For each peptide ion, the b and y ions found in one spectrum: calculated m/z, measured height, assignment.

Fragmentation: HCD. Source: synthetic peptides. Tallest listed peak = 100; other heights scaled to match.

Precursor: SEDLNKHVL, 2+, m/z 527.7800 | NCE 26
132.102 = 4 <y1>
217.082 = 41 <b2>
231.170 = 26 <y2>
332.109 = 34 <b3>
362.229 = 4 <y6^2+>
368.229 = 12 <y3>
412.698 = 78 <b7^2+>
419.743 = 33 <y7^2+>
445.193 = 4 <b4>
462.233 = 100 <b8^2+>
484.264 = 11 <y8^2+>
496.324 = 6 <y4>
559.236 = 3 <b5>
610.367 = 19 <y5>
687.331 = 4 <b6>
723.451 = 16 <y6>
824.390 = 36 <b7>
838.478 = 45 <y7>
923.458 = 5 <b8>

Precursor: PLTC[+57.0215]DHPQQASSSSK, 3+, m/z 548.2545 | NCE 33
147.113 = 9 <y1>
211.144 = 18 <b2>
234.145 = 9 <y2>
312.192 = 3 <b3>
321.177 = 5 <y3>
362.658 = 3 <b6^2+>
408.209 = 5 <y4>
411.701 = 1 <y8^2+>
460.228 = 34 <y9^2+>
472.222 = 1 <b4>
475.213 = 3 <b8^2+>
495.241 = 7 <y5>
528.757 = 9 <y10^2+>
539.243 = 4 <b9^2+>
566.278 = 9 <y6>
574.761 = 4 <b10^2+>
586.271 = 3 <y11^2+>
587.249 = 4 <b5>
618.277 = 2 <b11^2+>
666.286 = 14 <y12^2+>
694.337 = 12 <y7>
705.309 = 1 <b13^2+>
716.810 = 100 <y13^2+>
724.308 = 14 <b6>
773.352 = 48 <y14^2+>
822.395 = 4 <y8>
919.448 = 24 <y9>
949.420 = 1 <b8>
1056.507 = 2 <y10>
1171.534 = 2 <y11>
1331.564 = 1 <y12>

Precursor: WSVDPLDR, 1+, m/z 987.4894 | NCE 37
175.119 = 41 <y1>
274.119 = 3 <b2>
290.146 = 4 <y2>
403.230 = 1 <y3>
488.214 = 2 <b4>
500.283 = 100 <y4>

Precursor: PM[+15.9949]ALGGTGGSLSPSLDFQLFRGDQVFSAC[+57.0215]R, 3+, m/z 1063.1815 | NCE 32
175.119 = 26 <y1>
245.095 = 92 <b2>
316.133 = 100 <b3>
406.187 = 4 <y3>
429.217 = 33 <b4>
486.238 = 8 <b5>
493.219 = 5 <y4>
543.260 = 4 <b6>
598.285 = 6 <y10^2+>
640.287 = 4 <y5>
644.307 = 4 <b7>
739.356 = 4 <y6>
792.391 = 3 <y13^2+>
865.925 = 49 <y14^2+>
867.414 = 37 <y7>
923.439 = 7 <y15^2+>
958.466 = 4 <b11>
1039.463 = 6 <y9>
1045.498 = 5 <b12>
1072.023 = 23 <y18^2+>
1115.539 = 16 <y19^2+>
1172.081 = 7 <y20^2+>
1215.597 = 6 <y21^2+>
1244.108 = 9 <y22^2+>
1272.619 = 25 <y23^2+>
1323.142 = 11 <y24^2+>
1351.653 = 8 <y25^2+>
1380.164 = 31 <y26^2+>
1436.706 = 7 <y27^2+>
1472.224 = 8 <y28^2+>

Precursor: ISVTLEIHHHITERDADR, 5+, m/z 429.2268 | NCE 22
175.119 = 4 <y1>
201.123 = 13 <b2>
371.520 = 2 <y9^3+>
417.206 = 3 <y10^3+>
431.704 = 4 <y7^2+>
462.892 = 9 <y11^3+>
488.246 = 3 <y8^2+>
500.587 = 12 <y12^3+>
504.272 = 4 <b13^3+>
543.601 = 16 <y13^3+>
556.776 = 4 <y9^2+>
581.296 = 30 <y14^3+>
614.978 = 100 <y15^3+>
625.305 = 5 <y10^2+>
648.001 = 2 <y16^3+>
693.835 = 3 <y11^2+>

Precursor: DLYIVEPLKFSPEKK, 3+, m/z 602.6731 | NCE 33
147.113 = 20 <y1>
229.118 = 63 <b2>
275.208 = 25 <y2>
392.182 = 24 <b3>
501.303 = 9 <y4>
505.266 = 10 <b4>
537.321 = 58 <y9^2+>
588.335 = 9 <y5>
601.843 = 18 <y10^2+>
651.377 = 71 <y11^2+>
707.919 = 73 <y12^2+>
735.404 = 15 <y6>
789.451 = 100 <y13^2+>
863.499 = 10 <y7>
1073.635 = 38 <y9>
1202.678 = 12 <y10>
1301.746 = 10 <y11>

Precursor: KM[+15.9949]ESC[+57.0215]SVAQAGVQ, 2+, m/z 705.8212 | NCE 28
147.076 = 100 <y1>
246.145 = 13 <y2>
303.166 = 11 <y3>
374.203 = 11 <y4>
419.675 = 4 <b7^2+>
455.194 = 5 <b8^2+>
502.262 = 5 <y5>
519.223 = 8 <b9^2+>
554.742 = 16 <b10^2+>
583.252 = 17 <b11^2+>
652.243 = 6 <b5>
739.275 = 5 <b6>
838.343 = 19 <b7>
909.380 = 16 <b8>
919.430 = 4 <y9>
1037.439 = 17 <b9>
1108.476 = 14 <b10>
1165.498 = 36 <b11>
1264.566 = 21 <b12>

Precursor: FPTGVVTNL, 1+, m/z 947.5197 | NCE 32
245.128 = 18 <b2>
246.145 = 13 <y2>
346.176 = 15 <b3>
347.193 = 13 <y3>
403.198 = 34 <b4>
446.261 = 7 <y4>
502.266 = 100 <b5>
601.334 = 63 <b6>
702.382 = 15 <b7>
800.451 = 12 <y8>
816.425 = 9 <b8>

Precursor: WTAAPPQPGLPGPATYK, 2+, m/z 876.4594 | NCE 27
147.113 = 1 <y1>
288.134 = 3 <b2>
310.176 = 1 <y2>
359.171 = 9 <b3>
411.224 = 1 <y3>
430.208 = 6 <b4>
527.261 = 1 <b5>
564.806 = 1 <y11^2+>
579.314 = 1 <y5>
613.332 = 3 <y12^2+>
624.314 = 1 <b6>
636.335 = 1 <y6>
661.859 = 100 <y13^2+>
697.377 = 3 <y14^2+>
733.388 = 15 <y7>
752.373 = 4 <b7>
846.472 = 1 <y8>
903.493 = 1 <y9>
906.447 = 1 <b9>
1000.546 = 17 <y10>
1019.531 = 3 <b10>
1128.605 = 1 <y11>
1225.658 = 8 <y12>
1322.710 = 31 <y13>
1393.747 = 1 <y14>
1442.743 = 1 <b15>
1464.785 = 1 <y15>

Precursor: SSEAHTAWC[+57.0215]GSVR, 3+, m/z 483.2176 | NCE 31
175.071 = 19 <b2>
175.119 = 22 <y1>
274.187 = 4 <y2>
289.639 = 12 <y5^2+>
304.114 = 1 <b3>
307.132 = 1 <b6^2+>
361.219 = 10 <y3>
382.679 = 4 <y6^2+>
418.241 = 100 <y4>
435.691 = 4 <b8^2+>
512.210 = 6 <b5>
537.251 = 19 <y9^2+>
572.769 = 10 <y10^2+>
578.271 = 85 <y5>
613.258 = 10 <b6>
637.291 = 16 <y11^2+>
680.807 = 23 <y12^2+>
684.295 = 25 <b7>
764.351 = 32 <y6>
835.388 = 28 <y7>
870.374 = 9 <b8>
936.436 = 32 <y8>
1073.495 = 1 <y9>

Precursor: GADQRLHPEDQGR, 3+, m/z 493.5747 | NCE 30
129.066 = 4 <b2>
175.119 = 2 <y1>
244.093 = 2 <b3>
351.164 = 100 <y6^2+>
360.199 = 14 <y3>
389.701 = 29 <b7^2+>
419.694 = 5 <y7^2+>
438.228 = 2 <b8^2+>
475.226 = 14 <y4>
476.236 = 3 <y8^2+>
502.749 = 4 <b9^2+>
528.253 = 3 <b5>
560.263 = 11 <b10^2+>
604.269 = 10 <y5>
618.316 = 4 <y10^2+>
641.337 = 5 <b6>
652.803 = 4 <b12^2+>
675.829 = 11 <y11^2+>
701.321 = 39 <y6>
778.395 = 41 <b7>

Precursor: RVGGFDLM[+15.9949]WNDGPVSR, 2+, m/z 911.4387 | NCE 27
175.119 = 9 <y1>
262.151 = 1 <y2>
458.272 = 1 <y4>
515.294 = 100 <y5>
632.315 = 30 <b6>
745.399 = 3 <b7>
892.435 = 2 <b8>
930.443 = 3 <y8>
1190.562 = 12 <y10>
1192.557 = 2 <b10>
1307.584 = 47 <b11>
1364.605 = 1 <b12>
1647.758 = 2 <b15>
1665.769 = 2 <y15>

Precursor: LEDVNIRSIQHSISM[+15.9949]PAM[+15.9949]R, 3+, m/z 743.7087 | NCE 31
175.119 = 39 <y1>
243.134 = 68 <b2>
358.161 = 60 <b3>
490.244 = 56 <y4>
531.247 = 31 <y9^2+>
571.272 = 8 <b5>
584.820 = 10 <b10^2+>
637.280 = 8 <y5>
653.349 = 61 <b11^2+>
696.865 = 100 <b12^2+>
724.312 = 64 <y6>
753.407 = 12 <b13^2+>
773.385 = 54 <y13^2+>
796.923 = 11 <b14^2+>
837.396 = 34 <y7>
886.948 = 14 <y15^2+>
924.428 = 43 <y8>
927.489 = 11 <b8>
936.483 = 21 <y16^2+>
993.996 = 45 <y17^2+>
1040.573 = 30 <b9>
1058.517 = 26 <y18^2+>
1061.487 = 9 <y9>
1168.632 = 79 <b10>

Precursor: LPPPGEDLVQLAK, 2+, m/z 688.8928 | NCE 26
147.113 = 2 <y1>
211.144 = 32 <b2>
218.150 = 2 <y2>
308.197 = 5 <b3>
331.234 = 1 <y3>
459.293 = 1 <y4>
535.298 = 7 <y10^2+>
558.361 = 1 <y5>
583.824 = 83 <y11^2+>
632.351 = 100 <y12^2+>
671.445 = 2 <y6>
786.472 = 1 <y7>
819.425 = 1 <b8>
918.493 = 1 <b9>
972.536 = 3 <y9>
1046.552 = 2 <b10>
1069.589 = 18 <y10>
1159.636 = 1 <b11>
1166.642 = 81 <y11>
1230.673 = 1 <b12>
1263.694 = 1 <y12>